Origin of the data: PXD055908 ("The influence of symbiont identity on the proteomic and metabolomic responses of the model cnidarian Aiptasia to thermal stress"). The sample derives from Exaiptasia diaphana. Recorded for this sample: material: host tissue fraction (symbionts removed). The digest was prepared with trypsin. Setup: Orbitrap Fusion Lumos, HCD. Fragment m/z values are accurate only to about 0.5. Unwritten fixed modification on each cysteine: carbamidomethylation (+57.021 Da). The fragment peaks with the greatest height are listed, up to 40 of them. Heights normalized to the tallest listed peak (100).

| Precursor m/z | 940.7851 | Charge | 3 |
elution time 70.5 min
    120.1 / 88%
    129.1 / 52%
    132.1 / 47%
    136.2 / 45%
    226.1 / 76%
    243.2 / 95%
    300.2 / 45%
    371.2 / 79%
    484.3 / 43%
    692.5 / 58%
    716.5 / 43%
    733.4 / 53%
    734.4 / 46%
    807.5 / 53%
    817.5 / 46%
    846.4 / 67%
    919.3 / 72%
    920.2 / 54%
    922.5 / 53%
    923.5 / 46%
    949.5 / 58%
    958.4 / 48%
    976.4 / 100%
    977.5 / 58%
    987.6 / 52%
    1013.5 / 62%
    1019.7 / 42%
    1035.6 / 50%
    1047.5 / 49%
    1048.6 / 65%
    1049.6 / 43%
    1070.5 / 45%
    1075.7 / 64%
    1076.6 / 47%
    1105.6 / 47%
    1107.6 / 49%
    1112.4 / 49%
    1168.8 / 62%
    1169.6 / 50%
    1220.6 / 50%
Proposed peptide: NQQIDALNNAIANEM[Oxidation]KLDDMLLCR picked at isotope +1 [40%]; or NQQIDALN[Deamidated]NAIANEM[Oxidation]KLDDMLLCR [15%]; or NQQIDALNNAIAN[Deamidated]EM[Oxidation]KLDDMLLCR [15%]; or NQQIDALNN[Deamidated]AIANEM[Oxidation]KLDDMLLCR [15%]; or anything else [15%]
Taxon: Exaiptasia diaphana
Precursor neutral mass: 2819.333 Da (M+1 peak)
Ion assignments, assuming the first: 243.2 (b2); 371.2 (b3); 1075.7 (y18^2+); 1168.8 (y20^2+); 692.5 (y5); 949.5 (b17^2+); 922.5 (y7); 807.5 (y6); 1035.6 (y8); 817.5 (y21^3+); 484.3 (b4)